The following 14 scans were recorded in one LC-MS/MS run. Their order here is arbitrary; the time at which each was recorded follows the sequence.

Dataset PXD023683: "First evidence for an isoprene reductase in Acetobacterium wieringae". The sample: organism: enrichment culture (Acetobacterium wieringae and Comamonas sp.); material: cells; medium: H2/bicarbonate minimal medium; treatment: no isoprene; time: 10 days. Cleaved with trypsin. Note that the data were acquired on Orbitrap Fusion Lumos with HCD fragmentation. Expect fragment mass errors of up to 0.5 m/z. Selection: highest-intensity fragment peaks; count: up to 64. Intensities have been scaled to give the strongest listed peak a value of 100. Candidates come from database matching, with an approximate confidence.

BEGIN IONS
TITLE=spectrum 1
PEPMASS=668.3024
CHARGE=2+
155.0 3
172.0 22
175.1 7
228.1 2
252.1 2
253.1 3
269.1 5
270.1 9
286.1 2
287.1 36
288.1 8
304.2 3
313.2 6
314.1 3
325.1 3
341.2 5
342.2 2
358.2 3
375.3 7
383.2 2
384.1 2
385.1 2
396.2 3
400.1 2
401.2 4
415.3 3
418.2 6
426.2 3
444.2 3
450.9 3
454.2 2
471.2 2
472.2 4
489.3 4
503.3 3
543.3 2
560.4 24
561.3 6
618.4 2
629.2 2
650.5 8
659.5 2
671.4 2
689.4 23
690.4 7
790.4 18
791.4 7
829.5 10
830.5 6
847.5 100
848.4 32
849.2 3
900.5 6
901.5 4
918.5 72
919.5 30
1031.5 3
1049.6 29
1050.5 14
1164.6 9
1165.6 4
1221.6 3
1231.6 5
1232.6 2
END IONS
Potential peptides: {"NGDMAGTEGQSLR": "very strong"}
Ion assignments: 155.0 is b2-NH3, 172.0 is b2, 175.1 is y1, 269.1 is b3-H2O, 270.1 is b3-NH3, 287.1 is b3, 358.2 is y3-NH3, 375.3 is y3, 400.1 is b4-H2O, 401.2 is b4-NH3, 418.2 is b4, 471.2 is b5-H2O, 472.2 is b5-NH3, 489.3 is b5, 503.3 is y4, 543.3 is y5-NH3, 560.4 is y5, 561.3 is y5 M+1, 629.2 is b7-H2O, 671.4 is y6-H2O, 689.4 is y6, 690.4 is y6 M+1, 790.4 is y7, 791.4 is y7 M+1, 829.5 is y8-H2O, 847.5 is y8, 848.4 is y8 M+1, 900.5 is y9-H2O, 918.5 is y9, 919.5 is y9 M+1, 1049.6 is y10, 1050.5 is y10 M+1, 1164.6 is y11, 1165.6 is y11 M+1, 1221.6 is y12
Elution time: 24.5 minutes

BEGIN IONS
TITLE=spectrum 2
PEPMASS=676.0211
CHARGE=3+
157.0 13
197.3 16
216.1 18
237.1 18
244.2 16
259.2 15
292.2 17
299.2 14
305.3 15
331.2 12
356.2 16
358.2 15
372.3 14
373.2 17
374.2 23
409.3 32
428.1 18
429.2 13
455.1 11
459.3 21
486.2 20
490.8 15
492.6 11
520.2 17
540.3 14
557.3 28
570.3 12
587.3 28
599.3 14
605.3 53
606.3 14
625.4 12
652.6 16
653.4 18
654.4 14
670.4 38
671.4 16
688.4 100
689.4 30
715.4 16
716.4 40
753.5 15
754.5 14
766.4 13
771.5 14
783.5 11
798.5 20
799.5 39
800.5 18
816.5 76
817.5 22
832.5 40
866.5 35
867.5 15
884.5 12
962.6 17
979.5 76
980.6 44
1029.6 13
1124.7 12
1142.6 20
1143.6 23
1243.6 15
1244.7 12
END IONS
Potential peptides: {"LANEELLTYYQTQQALK": "very strong"}
Ion assignments: 299.2 is b3, 331.2 is y3, 428.1 is b4, 459.3 is y4, 540.3 is b5-NH3, 557.3 is b5, 570.3 is y5-NH3, 587.3 is y5, 653.4 is b6-NH3, 688.4 is y6, 689.4 is y6 M+1, 766.4 is b7-NH3, 783.5 is b7, 798.5 is y7-H2O, 799.5 is y7-NH3 or y13²⁺, 816.5 is y7, 817.5 is y7 M+1, 866.5 is b8-H2O, 867.5 is b8-H2O M+1, 884.5 is b8, 979.5 is y8, 980.6 is y8 M+1, 1142.6 is y9, 1243.6 is y10, 1244.7 is y10 M+1
Elution time: 36.0 minutes

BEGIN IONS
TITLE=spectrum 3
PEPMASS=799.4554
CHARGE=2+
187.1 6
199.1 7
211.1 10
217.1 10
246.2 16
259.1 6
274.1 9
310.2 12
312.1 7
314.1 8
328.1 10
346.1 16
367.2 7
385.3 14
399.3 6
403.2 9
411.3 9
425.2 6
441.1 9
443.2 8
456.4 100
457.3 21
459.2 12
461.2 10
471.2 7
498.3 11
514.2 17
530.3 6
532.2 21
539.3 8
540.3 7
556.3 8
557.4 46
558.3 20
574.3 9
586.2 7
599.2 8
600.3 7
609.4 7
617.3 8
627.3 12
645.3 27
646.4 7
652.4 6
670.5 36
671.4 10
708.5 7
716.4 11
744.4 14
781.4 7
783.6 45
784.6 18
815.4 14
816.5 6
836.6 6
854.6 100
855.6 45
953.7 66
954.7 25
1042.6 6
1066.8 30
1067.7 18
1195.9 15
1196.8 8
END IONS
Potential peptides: {"ADSEELVALLTPIVK": "very strong"}
Ion assignments: 187.1 is b2, 246.2 is y2, 274.1 is b3, 385.3 is b4-H2O, 403.2 is b4, 456.4 is y4, 457.3 is y4 M+1, 514.2 is b5-H2O, 532.2 is b5, 539.3 is y5-H2O, 557.4 is y5, 558.3 is y5 M+1, 617.3 is a6, 627.3 is b6-H2O, 645.3 is b6, 646.4 is b6 M+1, 652.4 is y6-H2O, 670.5 is y6, 671.4 is y6 M+1, 716.4 is a7, 744.4 is b7, 783.6 is y7, 784.6 is y7 M+1, 815.4 is b8, 816.5 is b8 M+1, 836.6 is y8-H2O, 854.6 is y8, 855.6 is y8 M+1, 953.7 is y9, 954.7 is y9 M+1, 1066.8 is y10, 1067.7 is y10 M+1, 1195.9 is y11, 1196.8 is y11 M+1
Elution time: 43.6 minutes

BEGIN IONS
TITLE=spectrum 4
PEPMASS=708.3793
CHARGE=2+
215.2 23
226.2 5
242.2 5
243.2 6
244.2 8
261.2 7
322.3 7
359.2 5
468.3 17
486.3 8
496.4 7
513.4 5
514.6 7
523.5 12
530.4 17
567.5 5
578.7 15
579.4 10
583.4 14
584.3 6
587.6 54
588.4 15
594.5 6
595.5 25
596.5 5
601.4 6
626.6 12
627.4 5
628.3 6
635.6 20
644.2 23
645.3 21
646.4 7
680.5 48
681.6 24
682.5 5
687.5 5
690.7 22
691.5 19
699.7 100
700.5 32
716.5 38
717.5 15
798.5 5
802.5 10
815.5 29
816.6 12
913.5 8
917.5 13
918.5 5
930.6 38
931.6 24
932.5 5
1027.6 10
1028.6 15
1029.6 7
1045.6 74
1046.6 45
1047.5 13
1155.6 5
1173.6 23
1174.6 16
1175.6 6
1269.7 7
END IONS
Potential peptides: {"ELKDDVADRLNK": "very strong"}
Ion assignments: 215.2 is a2, 226.2 is b2-NH3, 244.2 is y2-NH3, 261.2 is y2, 468.3 is b4-H2O, 486.3 is b4, 513.4 is y4-NH3, 523.5 is y9²⁺, 530.4 is y4, 583.4 is b5-H2O, 587.6 is y10²⁺, 601.4 is b5, 628.3 is y5-NH3, 644.2 is y11²⁺, 699.7 is p-H2O²⁺, 716.5 is y6, 717.5 is y6 M+1, 798.5 is y7-NH3, 815.5 is y7, 816.6 is y7 M+1, 913.5 is y8-NH3, 930.6 is y8, 931.6 is y8 M+1, 1027.6 is y9-H2O, 1028.6 is y9-NH3, 1029.6 is y9-NH3 M+1, 1045.6 is y9, 1046.6 is y9 M+1, 1173.6 is y10, 1174.6 is y10 M+1
Elution time: 25.9 minutes

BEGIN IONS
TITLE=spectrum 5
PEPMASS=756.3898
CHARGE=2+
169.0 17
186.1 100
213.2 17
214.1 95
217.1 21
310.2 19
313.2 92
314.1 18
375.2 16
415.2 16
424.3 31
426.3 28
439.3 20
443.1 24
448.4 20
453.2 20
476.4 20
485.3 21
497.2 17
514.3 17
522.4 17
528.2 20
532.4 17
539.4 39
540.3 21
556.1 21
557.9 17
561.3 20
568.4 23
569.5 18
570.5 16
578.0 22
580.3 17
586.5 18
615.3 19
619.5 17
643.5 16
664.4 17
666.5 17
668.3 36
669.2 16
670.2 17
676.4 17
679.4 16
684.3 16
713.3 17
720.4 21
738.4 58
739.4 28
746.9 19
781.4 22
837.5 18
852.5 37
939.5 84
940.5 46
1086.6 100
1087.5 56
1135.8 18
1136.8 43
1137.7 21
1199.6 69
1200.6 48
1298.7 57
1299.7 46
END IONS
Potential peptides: {"NVVLFSAIEDNYK": "very strong"}
Ion assignments: 186.1 is a2, 214.1 is b2, 310.2 is y2, 313.2 is b3, 424.3 is y3, 426.3 is b4, 539.4 is y4, 668.3 is y5, 669.2 is y5 M+1, 781.4 is y6, 852.5 is y7, 939.5 is y8, 940.5 is y8 M+1, 1086.6 is y9, 1087.5 is y9 M+1, 1199.6 is y10, 1200.6 is y10 M+1, 1298.7 is y11, 1299.7 is y11 M+1
Elution time: 43.5 minutes

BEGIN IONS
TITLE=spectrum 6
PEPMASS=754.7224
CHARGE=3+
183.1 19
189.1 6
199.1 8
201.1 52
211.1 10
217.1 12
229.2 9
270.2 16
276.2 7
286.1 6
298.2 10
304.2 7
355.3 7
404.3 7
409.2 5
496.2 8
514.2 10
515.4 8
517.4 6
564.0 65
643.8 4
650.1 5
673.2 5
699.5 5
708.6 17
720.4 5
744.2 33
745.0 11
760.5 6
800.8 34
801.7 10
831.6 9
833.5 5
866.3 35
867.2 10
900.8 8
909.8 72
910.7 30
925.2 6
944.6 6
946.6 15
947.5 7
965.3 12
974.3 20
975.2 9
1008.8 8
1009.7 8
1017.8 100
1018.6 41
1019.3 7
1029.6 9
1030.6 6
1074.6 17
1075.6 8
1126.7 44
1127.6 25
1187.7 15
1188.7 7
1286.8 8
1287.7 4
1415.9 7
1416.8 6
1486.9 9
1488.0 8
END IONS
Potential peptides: {"EVSESMLAEVLKDANELKEK": "very strong"}
Ion assignments: 201.1 is a2, 211.1 is b2-H2O, 229.2 is b2, 276.2 is y2, 298.2 is b3-H2O, 404.3 is y3, 514.2 is b5-H2O, 517.4 is y4, 699.5 is y12-H2O²⁺, 708.6 is y12²⁺, 744.2 is y13²⁺, 760.5 is y6, 800.8 is y14²⁺, 831.6 is y7, 866.3 is y15²⁺, 909.8 is y16²⁺, 946.6 is y8, 947.5 is y8 M+1, 965.3 is y17-H2O²⁺, 974.3 is y17²⁺, 1008.8 is y18-H2O²⁺, 1017.8 is y18²⁺, 1074.6 is y9, 1187.7 is y10, 1286.8 is y11, 1287.7 is y11 M+1, 1415.9 is y12, 1416.8 is y12 M+1, 1486.9 is y13, 1488.0 is y13 M+1
Elution time: 39.3 minutes

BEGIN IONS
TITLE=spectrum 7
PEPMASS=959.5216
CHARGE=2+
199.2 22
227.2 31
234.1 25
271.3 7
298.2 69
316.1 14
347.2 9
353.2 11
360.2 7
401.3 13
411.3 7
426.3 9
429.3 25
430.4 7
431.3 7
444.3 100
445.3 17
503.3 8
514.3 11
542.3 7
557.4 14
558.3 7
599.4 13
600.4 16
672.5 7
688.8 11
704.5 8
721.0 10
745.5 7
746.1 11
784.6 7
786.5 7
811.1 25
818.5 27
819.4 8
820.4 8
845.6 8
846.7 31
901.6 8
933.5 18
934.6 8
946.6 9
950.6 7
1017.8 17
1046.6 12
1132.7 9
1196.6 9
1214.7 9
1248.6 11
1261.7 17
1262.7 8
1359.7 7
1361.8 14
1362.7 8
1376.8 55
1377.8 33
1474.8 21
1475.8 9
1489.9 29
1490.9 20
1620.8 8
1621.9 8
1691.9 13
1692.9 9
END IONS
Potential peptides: {"LLAMIDEDAKNFLPLSK": "very strong"}
Ion assignments: 199.2 is a2, 227.2 is b2, 234.1 is y2, 298.2 is b3, 347.2 is y3, 401.3 is a4, 411.3 is b4-H2O, 426.3 is y4-H2O, 429.3 is b4, 430.4 is b4 M+1, 444.3 is y4, 445.3 is y4 M+1, 542.3 is b5, 557.4 is y5, 558.3 is y5 M+1, 672.5 is b12-H2O²⁺, 688.8 is y12²⁺, 704.5 is y6, 745.5 is y13²⁺, 786.5 is b7, 811.1 is y14²⁺, 818.5 is y7, 819.4 is y7 M+1, 846.7 is y15²⁺, 901.6 is b8, 946.6 is y8, 950.6 is p-H2O²⁺, 1017.8 is y9, 1132.7 is y10, 1196.6 is b11-H2O, 1214.7 is b11, 1261.7 is y11, 1262.7 is y11 M+1, 1359.7 is y12-NH3, 1361.8 is b12, 1362.7 is b12 M+1, 1376.8 is y12, 1377.8 is y12 M+1, 1474.8 is b13, 1475.8 is b13 M+1, 1489.9 is y13, 1490.9 is y13 M+1, 1620.8 is y14, 1621.9 is y14 M+1, 1691.9 is y15, 1692.9 is y15 M+1
Elution time: 39.3 minutes

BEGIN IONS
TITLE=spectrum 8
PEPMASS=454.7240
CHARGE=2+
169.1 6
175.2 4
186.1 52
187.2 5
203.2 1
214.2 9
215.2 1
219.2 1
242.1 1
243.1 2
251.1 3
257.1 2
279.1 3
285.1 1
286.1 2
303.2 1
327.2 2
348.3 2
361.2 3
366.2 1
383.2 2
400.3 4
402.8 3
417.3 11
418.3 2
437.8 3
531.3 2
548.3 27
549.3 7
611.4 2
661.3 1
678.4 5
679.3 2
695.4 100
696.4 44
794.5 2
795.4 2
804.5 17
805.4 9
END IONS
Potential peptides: {"NVFMNQR": "very strong"}
Ion assignments: 175.2 is y1, 186.1 is a2, 214.2 is b2, 286.1 is y2-NH3, 303.2 is y2, 361.2 is b3, 400.3 is y3-NH3, 417.3 is y3, 418.3 is y3 M+1, 548.3 is y4, 549.3 is y4 M+1, 678.4 is y5-NH3, 679.3 is y5-NH3 M+1, 695.4 is y5, 696.4 is y5 M+1, 794.5 is y6
Elution time: 26.8 minutes

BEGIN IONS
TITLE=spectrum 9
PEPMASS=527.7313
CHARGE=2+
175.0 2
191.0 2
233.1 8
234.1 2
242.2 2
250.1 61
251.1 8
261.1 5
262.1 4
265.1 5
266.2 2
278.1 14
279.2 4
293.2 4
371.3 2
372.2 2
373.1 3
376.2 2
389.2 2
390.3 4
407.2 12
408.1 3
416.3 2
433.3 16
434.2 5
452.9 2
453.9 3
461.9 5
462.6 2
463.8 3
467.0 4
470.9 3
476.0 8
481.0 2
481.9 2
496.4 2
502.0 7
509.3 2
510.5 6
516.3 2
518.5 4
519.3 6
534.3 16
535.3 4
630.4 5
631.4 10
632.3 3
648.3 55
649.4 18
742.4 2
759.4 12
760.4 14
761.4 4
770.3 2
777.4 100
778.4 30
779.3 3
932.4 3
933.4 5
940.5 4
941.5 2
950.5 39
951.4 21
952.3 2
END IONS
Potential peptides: {"NYENTGNSR": "very strong"}
Ion assignments: 175.0 is y1, 250.1 is a2, 261.1 is b2-NH3, 278.1 is b2, 376.2 is y3, 390.3 is b3-NH3, 407.2 is b3, 408.1 is b3 M+1, 416.3 is y4-NH3, 433.3 is y4, 434.2 is y4 M+1, 516.3 is y5-H2O, 534.3 is y5, 535.3 is y5 M+1, 630.4 is y6-H2O, 631.4 is y6-NH3, 632.3 is y6-NH3 M+1, 648.3 is y6, 649.4 is y6 M+1, 759.4 is y7-H2O, 760.4 is y7-NH3, 761.4 is y7-NH3 M+1, 777.4 is y7, 778.4 is y7 M+1, 940.5 is y8, 941.5 is y8 M+1
Elution time: 19.5 minutes

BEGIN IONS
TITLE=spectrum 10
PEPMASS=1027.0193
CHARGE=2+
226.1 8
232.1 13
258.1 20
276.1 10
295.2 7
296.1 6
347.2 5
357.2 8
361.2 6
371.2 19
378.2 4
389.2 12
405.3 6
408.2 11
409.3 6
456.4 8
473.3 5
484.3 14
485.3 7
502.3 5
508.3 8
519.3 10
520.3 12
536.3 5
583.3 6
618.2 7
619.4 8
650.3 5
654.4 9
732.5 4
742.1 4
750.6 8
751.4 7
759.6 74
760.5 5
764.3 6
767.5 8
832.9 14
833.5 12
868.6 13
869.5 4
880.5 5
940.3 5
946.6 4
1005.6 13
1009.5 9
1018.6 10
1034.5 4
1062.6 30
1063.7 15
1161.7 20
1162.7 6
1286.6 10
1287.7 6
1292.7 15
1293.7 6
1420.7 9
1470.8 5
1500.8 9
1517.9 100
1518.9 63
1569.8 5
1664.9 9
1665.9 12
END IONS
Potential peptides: {"SSTLFPQMVGHTIAVHDGR": "very strong"}
Ion assignments: 232.1 is y2, 258.1 is b3-H2O, 276.1 is b3, 347.2 is y3, 361.2 is a4, 371.2 is b4-H2O, 389.2 is b4, 484.3 is y4, 508.3 is a5, 519.3 is b5-NH3, 536.3 is b5, 583.3 is y5, 654.4 is y6, 759.6 is y14²⁺, 767.5 is y7, 832.9 is y15²⁺, 868.6 is y8, 869.5 is y8 M+1, 880.5 is y16-H2O²⁺, 1005.6 is y9, 1062.6 is y10, 1063.7 is y10 M+1, 1161.7 is y11, 1162.7 is y11 M+1, 1286.6 is b12, 1287.7 is b12 M+1, 1292.7 is y12, 1293.7 is y12 M+1, 1420.7 is y13, 1470.8 is b14, 1500.8 is y14-NH3, 1517.9 is y14, 1518.9 is y14 M+1, 1569.8 is b15, 1664.9 is y15
Elution time: 33.4 minutes

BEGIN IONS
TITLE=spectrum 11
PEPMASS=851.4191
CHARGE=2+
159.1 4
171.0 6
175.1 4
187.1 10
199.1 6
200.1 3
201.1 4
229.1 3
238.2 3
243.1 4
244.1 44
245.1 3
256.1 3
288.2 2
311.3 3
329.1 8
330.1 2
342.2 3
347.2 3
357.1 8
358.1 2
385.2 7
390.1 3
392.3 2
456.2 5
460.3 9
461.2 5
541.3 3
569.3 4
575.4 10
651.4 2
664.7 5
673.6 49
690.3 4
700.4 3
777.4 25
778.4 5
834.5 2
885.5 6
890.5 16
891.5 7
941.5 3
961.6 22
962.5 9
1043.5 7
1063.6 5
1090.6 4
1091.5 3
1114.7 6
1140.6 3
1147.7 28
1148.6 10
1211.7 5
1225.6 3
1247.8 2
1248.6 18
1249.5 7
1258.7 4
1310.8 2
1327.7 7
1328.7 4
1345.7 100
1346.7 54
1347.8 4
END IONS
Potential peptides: {"DAGLPTGEALSDDLATR": "very strong"}
Ion assignments: 159.1 is a2, 175.1 is y1, 187.1 is b2, 244.1 is b3, 347.2 is y3, 357.1 is b4, 358.1 is b4 M+1, 460.3 is y4, 575.4 is y5, 673.6 is y13²⁺, 690.3 is y6, 777.4 is y7, 778.4 is y7 M+1, 890.5 is y8, 891.5 is y8 M+1, 961.6 is y9, 962.5 is y9 M+1, 1090.6 is y10, 1091.5 is y10 M+1, 1147.7 is y11, 1148.6 is y11 M+1, 1248.6 is y12, 1249.5 is y12 M+1, 1345.7 is y13, 1346.7 is y13 M+1
Elution time: 34.2 minutes

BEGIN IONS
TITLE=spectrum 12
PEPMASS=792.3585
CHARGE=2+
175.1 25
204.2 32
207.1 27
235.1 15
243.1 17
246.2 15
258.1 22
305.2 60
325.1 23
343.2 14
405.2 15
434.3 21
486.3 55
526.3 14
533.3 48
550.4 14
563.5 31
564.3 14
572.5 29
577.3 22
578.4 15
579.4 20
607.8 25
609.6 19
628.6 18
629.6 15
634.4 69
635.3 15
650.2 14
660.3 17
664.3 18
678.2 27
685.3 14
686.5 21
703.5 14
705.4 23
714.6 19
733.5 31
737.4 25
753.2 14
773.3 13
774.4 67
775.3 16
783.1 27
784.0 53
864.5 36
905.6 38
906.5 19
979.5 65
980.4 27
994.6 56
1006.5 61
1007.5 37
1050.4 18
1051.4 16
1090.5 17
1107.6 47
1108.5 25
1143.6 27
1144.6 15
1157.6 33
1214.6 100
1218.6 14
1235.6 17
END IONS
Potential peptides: {"SFNQQDMVTQTER": "very strong"}
Ion assignments: 175.1 is y1, 207.1 is a2, 235.1 is b2, 405.2 is y3, 533.3 is y4, 577.3 is a5, 634.4 is y5, 635.3 is y5 M+1, 733.5 is y6, 864.5 is y7, 979.5 is y8, 980.4 is y8 M+1, 1090.5 is y9-NH3, 1107.6 is y9, 1108.5 is y9 M+1, 1218.6 is y10-NH3, 1235.6 is y10
Elution time: 27.5 minutes

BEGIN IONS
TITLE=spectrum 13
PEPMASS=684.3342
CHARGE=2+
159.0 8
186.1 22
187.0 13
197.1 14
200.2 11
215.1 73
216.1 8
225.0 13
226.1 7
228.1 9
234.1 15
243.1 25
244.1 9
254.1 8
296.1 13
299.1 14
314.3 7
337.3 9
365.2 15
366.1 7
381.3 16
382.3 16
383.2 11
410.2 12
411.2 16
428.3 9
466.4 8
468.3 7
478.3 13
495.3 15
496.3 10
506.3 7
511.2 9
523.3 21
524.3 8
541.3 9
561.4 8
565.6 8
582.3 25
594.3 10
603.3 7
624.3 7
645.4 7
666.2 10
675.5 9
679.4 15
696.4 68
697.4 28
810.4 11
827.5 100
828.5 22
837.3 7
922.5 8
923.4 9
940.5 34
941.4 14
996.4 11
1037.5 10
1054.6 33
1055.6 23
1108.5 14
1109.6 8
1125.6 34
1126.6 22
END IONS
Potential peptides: {"ELANLMNSNFSK": "very strong"}
Ion assignments: 215.1 is a2, 234.1 is y2, 243.1 is b2, 296.1 is b3-H2O, 314.3 is b3, 381.3 is y3, 410.2 is b4-H2O, 411.2 is b4-NH3, 428.3 is b4, 478.3 is y4-NH3, 495.3 is y4, 523.3 is b5-H2O, 541.3 is b5, 582.3 is y5, 675.5 is p-H2O²⁺, 696.4 is y6, 697.4 is y6 M+1, 810.4 is y7-NH3, 827.5 is y7, 828.5 is y7 M+1, 922.5 is y8-H2O, 923.4 is y8-NH3, 940.5 is y8, 941.4 is y8 M+1, 1037.5 is y9-NH3, 1054.6 is y9, 1055.6 is y9 M+1, 1108.5 is y10-NH3, 1109.6 is y10-NH3 M+1, 1125.6 is y10, 1126.6 is y10 M+1
Elution time: 33.2 minutes

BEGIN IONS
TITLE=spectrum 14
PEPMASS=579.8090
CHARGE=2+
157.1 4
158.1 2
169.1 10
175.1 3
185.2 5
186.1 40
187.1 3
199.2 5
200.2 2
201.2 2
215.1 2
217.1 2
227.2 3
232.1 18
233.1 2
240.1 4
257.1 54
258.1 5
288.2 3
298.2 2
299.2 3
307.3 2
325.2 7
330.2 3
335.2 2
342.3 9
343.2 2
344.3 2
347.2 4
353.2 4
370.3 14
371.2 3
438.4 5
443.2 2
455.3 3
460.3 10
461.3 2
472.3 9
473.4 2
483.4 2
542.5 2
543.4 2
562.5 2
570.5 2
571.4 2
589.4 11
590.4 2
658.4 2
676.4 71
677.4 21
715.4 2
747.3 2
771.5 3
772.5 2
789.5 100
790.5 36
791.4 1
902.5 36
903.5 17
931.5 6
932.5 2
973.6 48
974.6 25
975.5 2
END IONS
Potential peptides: {"GQAIISEIDGR": "very strong"}
Ion assignments: 157.1 is y1-H2O, 169.1 is b2-NH3, 175.1 is y1, 186.1 is b2, 232.1 is y2, 240.1 is b3-NH3, 257.1 is b3, 330.2 is y3-NH3, 342.3 is a4, 347.2 is y3, 353.2 is b4-NH3, 370.3 is b4, 371.2 is b4 M+1, 443.2 is y4-NH3, 460.3 is y4, 461.3 is y4 M+1, 483.4 is b5, 589.4 is y5, 590.4 is y5 M+1, 676.4 is y6, 677.4 is y6 M+1, 771.5 is y7-H2O, 789.5 is y7, 790.5 is y7 M+1, 902.5 is y8, 903.5 is y8 M+1, 973.6 is y9, 974.6 is y9 M+1
Elution time: 31.1 minutes